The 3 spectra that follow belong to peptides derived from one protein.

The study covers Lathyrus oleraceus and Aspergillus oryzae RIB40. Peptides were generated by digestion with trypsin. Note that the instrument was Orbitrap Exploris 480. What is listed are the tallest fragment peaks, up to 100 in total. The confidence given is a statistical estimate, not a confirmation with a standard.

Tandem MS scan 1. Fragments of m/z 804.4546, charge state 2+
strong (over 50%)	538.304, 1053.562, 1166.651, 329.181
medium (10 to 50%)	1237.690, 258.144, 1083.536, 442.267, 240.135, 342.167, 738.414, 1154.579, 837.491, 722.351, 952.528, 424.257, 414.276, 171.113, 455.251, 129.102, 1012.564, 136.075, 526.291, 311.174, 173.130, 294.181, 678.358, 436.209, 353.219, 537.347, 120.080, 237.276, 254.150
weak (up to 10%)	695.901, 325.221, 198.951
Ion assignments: 120.08 -> imm(F), 129.10 -> y1-H2O, 171.11 -> b2, 240.14 -> b3-H2O, 258.14 -> b3, 294.18 -> y2, 329.18 -> internal-GSLA, 353.22 -> b4-H2O, 424.26 -> b5-H2O, 442.27 -> b5, 537.35 -> b6-H2O, 538.30 -> y4, 738.41 -> y6, 837.49 -> y7, 952.53 -> y8, 1053.56 -> y9, 1166.65 -> y10, 1237.69 -> y11
Assignment: IGSLAITDVSLPFFK (very strong)

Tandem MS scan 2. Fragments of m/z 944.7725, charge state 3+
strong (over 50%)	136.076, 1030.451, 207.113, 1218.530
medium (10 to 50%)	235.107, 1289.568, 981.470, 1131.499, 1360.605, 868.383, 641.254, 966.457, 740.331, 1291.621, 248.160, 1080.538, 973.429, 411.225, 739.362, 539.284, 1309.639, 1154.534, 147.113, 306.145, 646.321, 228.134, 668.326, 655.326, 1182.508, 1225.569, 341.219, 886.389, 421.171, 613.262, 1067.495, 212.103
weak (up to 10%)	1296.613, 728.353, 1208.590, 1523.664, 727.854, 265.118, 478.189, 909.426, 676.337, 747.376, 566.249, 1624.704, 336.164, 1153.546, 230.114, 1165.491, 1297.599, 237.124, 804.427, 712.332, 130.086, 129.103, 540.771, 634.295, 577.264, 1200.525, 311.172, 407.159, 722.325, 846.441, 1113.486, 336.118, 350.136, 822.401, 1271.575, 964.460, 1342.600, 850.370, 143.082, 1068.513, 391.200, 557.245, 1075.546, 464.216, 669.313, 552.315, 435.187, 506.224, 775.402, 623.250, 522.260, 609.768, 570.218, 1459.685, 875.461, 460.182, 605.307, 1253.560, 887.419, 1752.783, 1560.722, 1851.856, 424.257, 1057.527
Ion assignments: 129.10 -> y1-H2O, 130.09 -> y1-NH3, 136.08 -> imm(Y), 143.08 -> internal-AA, 147.11 -> y1, 207.11 -> a2, 212.10 -> internal-QT-H2O, 228.13 -> internal-VQ, 230.11 -> internal-QT, 235.11 -> b2, 237.12 -> internal-TY-CO, 248.16 -> y2, 265.12 -> internal-TY, 306.15 -> b3, 336.12 -> internal-DGY, 341.22 -> internal-VQI, 350.14 -> internal-YAD, 391.20 -> internal-YVQ, 407.16 -> internal-YADG, 411.23 -> y3, 421.17 -> b4, 435.19 -> y7-NH3²⁺, 460.18 -> b5-H2O, 464.22 -> internal-QTYA, 478.19 -> b5, 522.26 -> y4-NH3, 539.28 -> y4, 557.25 -> y10-H2O²⁺, 566.25 -> y10²⁺, 609.77 -> y11²⁺, 613.26 -> a6, 623.25 -> b6-H2O, 641.25 -> b6, 668.33 -> y5, 712.33 -> a7, 739.36 -> y6, 740.33 -> b7, 822.40 -> y7-CH4SO, 850.37 -> b8-H2O, 868.38 -> b8, 886.39 -> y7, 909.43 -> y8-CH4SO, 966.46 -> y9-CH4SO, 973.43 -> y8, 981.47 -> b9, 1030.45 -> y9, 1067.50 -> y10-CH4SO, 1080.54 -> b10, 1113.49 -> y10-H2O, 1131.50 -> y10, 1154.53 -> y11-CH4SO, 1200.53 -> y11-H2O, 1208.59 -> b11, 1218.53 -> y11, 1225.57 -> y12-CH4SO, 1271.58 -> y12-H2O, 1289.57 -> y12, 1291.62 -> b12-H2O, 1296.61 -> y13-CH4SO, 1309.64 -> b12, 1342.60 -> y13-H2O, 1360.61 -> y13, 1523.66 -> y14, 1560.72 -> y15-CH4SO, 1624.70 -> y15, 1752.78 -> y16, 1851.86 -> y17
Assignment: AYADGYVQIVQTYAASTGSM(+15.99)AEQYTK (very strong)

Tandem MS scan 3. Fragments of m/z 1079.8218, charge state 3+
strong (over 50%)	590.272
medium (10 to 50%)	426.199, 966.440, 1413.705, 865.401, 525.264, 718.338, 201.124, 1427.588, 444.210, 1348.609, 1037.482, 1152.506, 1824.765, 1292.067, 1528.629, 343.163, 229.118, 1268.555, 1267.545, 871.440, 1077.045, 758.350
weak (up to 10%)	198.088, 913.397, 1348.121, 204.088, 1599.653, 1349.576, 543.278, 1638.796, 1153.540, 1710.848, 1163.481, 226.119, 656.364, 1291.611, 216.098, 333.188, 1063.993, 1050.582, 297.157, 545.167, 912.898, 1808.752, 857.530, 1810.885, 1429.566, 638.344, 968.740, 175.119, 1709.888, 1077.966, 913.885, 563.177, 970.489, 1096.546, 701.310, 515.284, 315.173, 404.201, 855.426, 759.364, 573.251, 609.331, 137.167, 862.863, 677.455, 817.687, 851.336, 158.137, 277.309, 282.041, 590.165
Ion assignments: 175.12 -> y1, 198.09 -> internal-NT-H2O, 201.12 -> a2, 216.10 -> internal-NT, 226.12 -> internal-PQ, 229.12 -> b2, 297.16 -> internal-PQA, 315.17 -> a3, 333.19 -> y3, 343.16 -> b3, 426.20 -> b4-H2O, 444.21 -> b4, 515.28 -> a5, 525.26 -> b5-H2O, 543.28 -> b5, 573.25 -> y5-NH3, 590.27 -> y5, 638.34 -> b6-H2O, 656.36 -> b6, 701.31 -> y6-NH3, 718.34 -> y6, 855.43 -> b16²⁺, 865.40 -> y7, 912.90 -> y16²⁺, 913.40 -> y16²⁺ M+1, 966.44 -> y8, 1037.48 -> y9, 1152.51 -> y10, 1267.55 -> y11, 1268.56 -> y11 M+1, 1348.12 -> y24²⁺, 1413.71 -> b13, 1427.59 -> y12, 1528.63 -> y13, 1599.65 -> y14, 1638.80 -> b15, 1810.89 -> b17, 1824.77 -> y16
Assignment: DINTVLGSIHTFDPQATC(+57.02)DDATFQPC(+57.02)SAR (very strong)

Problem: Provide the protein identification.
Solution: Glucoamylase (glaA, P36914, Aspergillus oryzae).

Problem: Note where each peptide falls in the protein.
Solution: DINTVLGSIHTFDPQATCDDATFQPCSAR (271-299), IGSLAITDVSLPFFK (364-378), AYADGYVQIVQTYAASTGSMAEQYTK (405-430).

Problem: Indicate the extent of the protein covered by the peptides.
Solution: Coverage = 70/612 residues = 11%.